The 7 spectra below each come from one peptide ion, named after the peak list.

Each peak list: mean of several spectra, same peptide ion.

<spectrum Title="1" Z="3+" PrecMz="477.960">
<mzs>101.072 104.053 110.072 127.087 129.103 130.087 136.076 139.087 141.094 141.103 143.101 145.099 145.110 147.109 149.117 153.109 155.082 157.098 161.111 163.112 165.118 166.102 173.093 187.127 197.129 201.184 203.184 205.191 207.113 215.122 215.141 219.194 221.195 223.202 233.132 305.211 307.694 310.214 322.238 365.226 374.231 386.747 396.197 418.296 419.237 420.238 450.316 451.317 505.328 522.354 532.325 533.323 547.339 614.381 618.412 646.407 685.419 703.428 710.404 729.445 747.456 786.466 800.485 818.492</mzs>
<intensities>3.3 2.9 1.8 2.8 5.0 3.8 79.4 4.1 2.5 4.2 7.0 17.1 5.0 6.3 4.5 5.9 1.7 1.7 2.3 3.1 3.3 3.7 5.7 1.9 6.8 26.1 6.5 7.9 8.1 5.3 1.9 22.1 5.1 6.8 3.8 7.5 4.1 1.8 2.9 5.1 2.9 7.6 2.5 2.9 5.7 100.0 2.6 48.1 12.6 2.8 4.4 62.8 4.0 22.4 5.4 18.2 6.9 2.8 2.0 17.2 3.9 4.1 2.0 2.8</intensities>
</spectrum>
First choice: [+304.2054]-DLLTAYK[+304.2054], very high, 99%
Mods: an iTRAQ 8-plex tag on the N-terminus and an iTRAQ 8-plex tag on K7; Formula: C52[13C]14H110N14[15N]2O18; Species: Escherichia coli; Order taken from the database: none
Interpreted peaks: [(451.317, "y1"), (614.381, "y2"), (307.694, "y2++"), (685.419, "y3"), (786.466, "y4"), (420.238, "b1"), (533.323, "b2"), (646.407, "b3"), (747.456, "b4"), (818.492, "b5"), (729.445, "b4-H2O"), (800.485, "b5-H2O"), (505.328, "a2"), (618.412, "a3"), (145.099, "internal TA-CO"), (155.082, "internal TA-H2O"), (173.093, "internal TA"), (197.129, "internal LT-H2O"), (215.141, "internal LT"), (136.076, "Imm-Y"), (305.211, "whole tag")]

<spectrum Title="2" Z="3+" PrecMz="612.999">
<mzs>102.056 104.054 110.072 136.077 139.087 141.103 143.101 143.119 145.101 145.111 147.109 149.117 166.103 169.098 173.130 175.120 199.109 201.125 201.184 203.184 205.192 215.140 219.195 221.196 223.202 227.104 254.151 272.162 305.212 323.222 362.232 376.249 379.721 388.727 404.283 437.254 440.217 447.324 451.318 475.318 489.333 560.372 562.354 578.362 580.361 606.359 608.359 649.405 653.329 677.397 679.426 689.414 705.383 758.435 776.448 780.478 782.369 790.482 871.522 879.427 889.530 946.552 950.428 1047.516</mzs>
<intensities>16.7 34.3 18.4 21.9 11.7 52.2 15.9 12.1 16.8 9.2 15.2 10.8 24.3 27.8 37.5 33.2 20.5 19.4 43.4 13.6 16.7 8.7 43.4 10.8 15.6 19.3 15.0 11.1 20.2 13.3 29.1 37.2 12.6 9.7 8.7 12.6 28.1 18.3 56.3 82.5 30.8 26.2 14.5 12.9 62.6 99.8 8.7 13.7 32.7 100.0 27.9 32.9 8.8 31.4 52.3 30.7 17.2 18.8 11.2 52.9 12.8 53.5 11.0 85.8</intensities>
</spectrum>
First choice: [+304.2054]-GLMAIPAPESEYVR, very high, 99%
Mods: an iTRAQ 8-plex tag on the N-terminus; Formula: C75[13C]7H133N20[15N]O24S; Species: Escherichia coli; Order taken from the database: P6-A7, S10-E11, Y12-V13
Interpreted peaks: [(175.120, "y1"), (437.254, "y3"), (653.329, "y5"), (782.369, "y6"), (879.427, "y7"), (440.217, "y7++"), (1047.516, "y9"), (362.232, "b1"), (475.318, "b2"), (606.359, "b3"), (677.397, "b4"), (790.482, "b5"), (447.324, "a2"), (578.362, "a3"), (649.405, "a4"), (102.056, "Imm-E"), (104.054, "Imm-M"), (136.077, "Imm-Y"), (305.212, "whole tag")]

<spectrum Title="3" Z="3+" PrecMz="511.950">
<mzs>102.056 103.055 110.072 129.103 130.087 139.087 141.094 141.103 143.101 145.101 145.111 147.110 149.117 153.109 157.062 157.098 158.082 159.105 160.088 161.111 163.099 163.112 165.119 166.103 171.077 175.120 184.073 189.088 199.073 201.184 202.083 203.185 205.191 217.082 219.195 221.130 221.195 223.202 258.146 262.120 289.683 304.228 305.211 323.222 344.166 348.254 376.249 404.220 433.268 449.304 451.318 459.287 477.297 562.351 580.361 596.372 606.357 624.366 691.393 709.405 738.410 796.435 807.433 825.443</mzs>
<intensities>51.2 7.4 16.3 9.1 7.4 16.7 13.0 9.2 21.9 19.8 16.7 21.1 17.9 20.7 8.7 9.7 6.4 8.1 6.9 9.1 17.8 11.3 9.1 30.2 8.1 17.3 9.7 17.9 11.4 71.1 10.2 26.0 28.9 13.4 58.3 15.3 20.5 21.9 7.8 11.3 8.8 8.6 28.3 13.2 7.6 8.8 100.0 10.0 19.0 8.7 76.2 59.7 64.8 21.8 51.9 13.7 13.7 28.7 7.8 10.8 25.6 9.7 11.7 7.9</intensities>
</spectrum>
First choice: [+304.2054]-ATFNSEEK[+304.2054], very high, 99%
Mods: an iTRAQ 8-plex tag on the N-terminus and an iTRAQ 8-plex tag on K8; Formula: C53[13C]14H108N16[15N]2O22; Species: Escherichia coli; Order taken from the database: none
Interpreted peaks: [(451.318, "y1"), (580.361, "y2"), (709.405, "y3"), (796.435, "y4"), (376.249, "b1"), (477.297, "b2"), (624.366, "b3"), (738.410, "b4"), (825.443, "b5"), (562.351, "y2-H2O"), (691.393, "y3-H2O"), (459.287, "b2-H2O"), (606.357, "b3-H2O"), (807.433, "b5-H2O"), (348.254, "a1"), (449.304, "a2"), (596.372, "a3"), (102.056, "Imm-E"), (305.211, "whole tag")]

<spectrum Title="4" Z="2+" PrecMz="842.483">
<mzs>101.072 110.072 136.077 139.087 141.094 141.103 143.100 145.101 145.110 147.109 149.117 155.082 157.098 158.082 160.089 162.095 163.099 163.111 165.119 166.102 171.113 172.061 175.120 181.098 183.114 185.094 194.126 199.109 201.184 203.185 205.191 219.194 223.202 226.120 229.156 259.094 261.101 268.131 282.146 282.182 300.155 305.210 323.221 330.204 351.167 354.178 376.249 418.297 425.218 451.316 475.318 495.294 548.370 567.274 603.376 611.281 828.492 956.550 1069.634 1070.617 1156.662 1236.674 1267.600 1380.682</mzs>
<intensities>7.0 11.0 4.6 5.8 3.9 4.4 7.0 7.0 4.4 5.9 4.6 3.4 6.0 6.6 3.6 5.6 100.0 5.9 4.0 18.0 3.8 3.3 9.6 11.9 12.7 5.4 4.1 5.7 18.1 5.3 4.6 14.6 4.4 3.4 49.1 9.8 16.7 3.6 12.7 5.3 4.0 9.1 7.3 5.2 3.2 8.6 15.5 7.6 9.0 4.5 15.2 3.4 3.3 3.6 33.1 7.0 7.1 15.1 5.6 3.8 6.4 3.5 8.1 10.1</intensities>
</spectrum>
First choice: [+304.2054]-AVQPGAQISPTTPL, very high, 99%
Mods: an iTRAQ 8-plex tag on the N-terminus; Formula: C68[13C]7H126N19[15N]O23; Species: Escherichia coli; Order taken from the database: P4-A6, P10-T11, P13-L14
Interpreted peaks: [(229.156, "y2"), (330.204, "y3"), (376.249, "b1"), (475.318, "b2"), (603.376, "b3"), (828.492, "b6"), (956.550, "b7"), (1069.634, "b8"), (1156.662, "b9"), (1236.674, "b10-NH3"), (226.120, "internal PGA"), (282.146, "internal PTT-H2O"), (300.155, "internal PTT"), (354.178, "internal QPGA"), (101.072, "Imm-Q"), (305.210, "whole tag")]

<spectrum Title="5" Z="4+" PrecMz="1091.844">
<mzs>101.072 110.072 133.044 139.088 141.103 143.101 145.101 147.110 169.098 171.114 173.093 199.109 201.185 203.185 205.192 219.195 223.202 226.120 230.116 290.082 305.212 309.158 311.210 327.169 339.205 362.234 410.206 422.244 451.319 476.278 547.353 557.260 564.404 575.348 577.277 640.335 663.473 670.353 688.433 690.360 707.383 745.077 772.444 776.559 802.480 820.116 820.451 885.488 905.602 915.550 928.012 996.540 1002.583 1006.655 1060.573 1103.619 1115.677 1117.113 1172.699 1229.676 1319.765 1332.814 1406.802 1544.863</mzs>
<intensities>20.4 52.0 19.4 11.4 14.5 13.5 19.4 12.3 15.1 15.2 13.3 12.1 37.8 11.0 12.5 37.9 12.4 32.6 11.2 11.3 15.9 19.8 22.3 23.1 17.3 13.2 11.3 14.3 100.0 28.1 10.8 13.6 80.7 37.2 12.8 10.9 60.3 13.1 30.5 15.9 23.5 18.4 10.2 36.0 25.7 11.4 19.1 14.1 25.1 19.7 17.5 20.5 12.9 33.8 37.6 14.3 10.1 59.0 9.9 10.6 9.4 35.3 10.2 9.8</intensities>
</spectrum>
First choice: [+304.2054]-GNVINLSLGFSHPVDHQLPAGITAEC[+57.0215]PTQTEIVLK[+304.2054], very high, 99%
Mods: an iTRAQ 8-plex tag on the N-terminus, carbamidomethylation on C26 and an iTRAQ 8-plex tag on K35; Formula: C180[13C]14H315N51[15N]2O58S; Species: Escherichia coli; Order taken from the database: P13-D15, P19-G21, I22-C26, P27-Q29
Interpreted peaks: [(451.319, "y1"), (564.404, "y2"), (663.473, "y3"), (776.559, "y4"), (905.602, "y5"), (1006.655, "y6"), (1332.814, "y9"), (362.234, "b1"), (476.278, "b2"), (575.348, "b3"), (688.433, "b4"), (802.480, "b5"), (915.550, "b6"), (1002.583, "b7"), (1115.677, "b8"), (1172.699, "b9"), (1319.765, "b10"), (1406.802, "b11"), (772.444, "b12++"), (928.012, "b15++"), (996.540, "b16++"), (1060.573, "b17++"), (707.383, "b17+++"), (1117.113, "b18++"), (745.077, "b18+++"), (1229.676, "b21++"), (820.116, "b21+++"), (547.353, "a3"), (141.103, "internal PA-CO"), (145.101, "internal TA-CO"), (169.098, "internal PA"), (171.114, "internal LG"), (173.093, "internal TA"), (199.109, "internal PT"), (226.120, "internal PAG"), (230.116, "internal TQ"), (290.082, "internal EC[+57.0215]"), (309.158, "internal PTQ-H2O"), (327.169, "internal PTQ"), (339.205, "internal QLP"), (557.260, "internal PTQTE"), (577.277, "internal PVDHQ"), (670.353, "internal PTQTEI"), (690.360, "internal PVDHQL"), (101.072, "Imm-Q"), (110.072, "Imm-H"), (133.044, "Imm-C(cam)"), (305.212, "whole tag"), (820.451, "b21+++ isotope")]

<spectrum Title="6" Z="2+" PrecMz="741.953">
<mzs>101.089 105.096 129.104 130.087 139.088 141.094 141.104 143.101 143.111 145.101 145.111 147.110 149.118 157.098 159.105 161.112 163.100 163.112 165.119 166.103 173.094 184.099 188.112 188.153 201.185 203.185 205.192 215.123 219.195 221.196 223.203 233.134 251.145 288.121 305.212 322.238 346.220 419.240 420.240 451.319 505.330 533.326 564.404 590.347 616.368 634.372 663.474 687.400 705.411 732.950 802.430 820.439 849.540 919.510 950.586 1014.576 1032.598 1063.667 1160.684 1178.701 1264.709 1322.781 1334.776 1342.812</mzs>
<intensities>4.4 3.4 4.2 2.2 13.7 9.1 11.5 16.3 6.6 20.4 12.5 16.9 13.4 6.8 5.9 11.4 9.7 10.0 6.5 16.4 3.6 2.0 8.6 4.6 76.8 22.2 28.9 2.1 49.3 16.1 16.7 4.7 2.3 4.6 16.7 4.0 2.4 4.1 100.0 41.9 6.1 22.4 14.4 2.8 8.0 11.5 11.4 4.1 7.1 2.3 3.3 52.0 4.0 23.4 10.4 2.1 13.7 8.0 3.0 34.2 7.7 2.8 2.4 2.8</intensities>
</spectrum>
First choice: [+304.2054]-DITADVLK[+304.2054], very high, 99%
Mods: an iTRAQ 8-plex tag on the N-terminus and an iTRAQ 8-plex tag on K8; Formula: C52[13C]14H115N15[15N]2O20; Species: Escherichia coli; Order taken from the database: none
Interpreted peaks: [(451.319, "y1"), (564.404, "y2"), (663.474, "y3"), (849.540, "y5"), (950.586, "y6"), (1063.667, "y7"), (420.240, "b1"), (533.326, "b2"), (634.372, "b3"), (705.411, "b4"), (820.439, "b5"), (919.510, "b6"), (1032.598, "b7"), (616.368, "b3-H2O"), (687.400, "b4-H2O"), (802.430, "b5-H2O"), (1014.576, "b7-H2O"), (505.330, "a2"), (732.950, "precursor-H2O++"), (288.121, "internal TAD"), (305.212, "whole tag")]

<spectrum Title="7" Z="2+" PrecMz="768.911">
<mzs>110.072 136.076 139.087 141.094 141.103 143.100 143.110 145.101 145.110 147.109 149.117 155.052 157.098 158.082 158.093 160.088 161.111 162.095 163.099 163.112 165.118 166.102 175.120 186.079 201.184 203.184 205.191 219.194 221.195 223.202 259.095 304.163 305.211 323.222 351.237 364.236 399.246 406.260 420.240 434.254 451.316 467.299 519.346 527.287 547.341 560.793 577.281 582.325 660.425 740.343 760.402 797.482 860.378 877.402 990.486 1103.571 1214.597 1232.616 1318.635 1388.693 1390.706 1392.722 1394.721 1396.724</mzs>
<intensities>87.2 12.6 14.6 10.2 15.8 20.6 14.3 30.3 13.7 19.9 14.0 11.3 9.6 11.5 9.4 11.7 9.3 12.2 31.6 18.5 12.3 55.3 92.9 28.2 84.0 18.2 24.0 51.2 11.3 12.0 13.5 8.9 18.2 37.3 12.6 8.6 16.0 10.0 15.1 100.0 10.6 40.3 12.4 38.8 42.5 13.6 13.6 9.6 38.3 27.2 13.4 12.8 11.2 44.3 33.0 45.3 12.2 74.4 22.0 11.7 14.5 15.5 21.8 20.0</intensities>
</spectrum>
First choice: [+304.2054]-ELLHYC[+57.0215]LER, very high, 99%
Mods: an iTRAQ 8-plex tag on the N-terminus and carbamidomethylation on C6; Formula: C61[13C]7H109N18[15N]O19S; Species: Escherichia coli; Order taken from the database: none
Interpreted peaks: [(175.120, "y1"), (304.163, "y2"), (577.281, "y4"), (740.343, "y5"), (877.402, "y6"), (990.486, "y7"), (1103.571, "y8"), (434.254, "b1"), (547.341, "b2"), (660.425, "b3"), (797.482, "b4"), (399.246, "b4++"), (560.793, "b6++"), (158.093, "y1-NH3"), (860.378, "y6-NH3"), (406.260, "a1"), (519.346, "a2"), (760.402, "precursor-NH3++"), (364.236, "internal LLH"), (110.072, "Imm-H"), (136.076, "Imm-Y"), (305.211, "whole tag")]

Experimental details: The sample material stems from Escherichia coli. Frag. method: HCD.